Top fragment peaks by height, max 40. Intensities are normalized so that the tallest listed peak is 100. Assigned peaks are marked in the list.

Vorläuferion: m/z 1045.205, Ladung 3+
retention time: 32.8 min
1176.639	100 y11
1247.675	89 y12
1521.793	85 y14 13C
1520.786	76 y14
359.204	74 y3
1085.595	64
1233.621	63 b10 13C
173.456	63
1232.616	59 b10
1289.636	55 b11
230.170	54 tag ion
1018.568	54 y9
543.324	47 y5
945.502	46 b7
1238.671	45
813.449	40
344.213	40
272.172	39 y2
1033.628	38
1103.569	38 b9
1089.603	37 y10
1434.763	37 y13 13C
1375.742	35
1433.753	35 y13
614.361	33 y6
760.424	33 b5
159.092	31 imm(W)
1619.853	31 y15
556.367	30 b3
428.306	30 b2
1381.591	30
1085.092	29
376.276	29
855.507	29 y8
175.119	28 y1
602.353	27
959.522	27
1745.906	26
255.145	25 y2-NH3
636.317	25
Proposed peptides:
1. [TMT6plex]-VVQGM[Oxidation]GQGTEGPGAVSWASAYQLAALSPR: 0.99
Modifications: a TMT 6/10/11-plex tag on the N-terminus and oxidation on M5
Calculated mass: 3132.5865 Da
Explained intensity: 71%
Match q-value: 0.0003
Protein's organism: Homo sapiens
Order not fixed by the main ion series: V1-V2, G4-M5, G6-Q7, G8-T9, P12-A14, Q22-L23, A25-L26

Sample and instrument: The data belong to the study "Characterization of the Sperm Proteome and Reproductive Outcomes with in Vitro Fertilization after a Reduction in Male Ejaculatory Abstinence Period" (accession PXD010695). The specimen is from Homo sapiens. The digestion used trypsin. Recorded with HCD fragmentation (instrument: Orbitrap Fusion).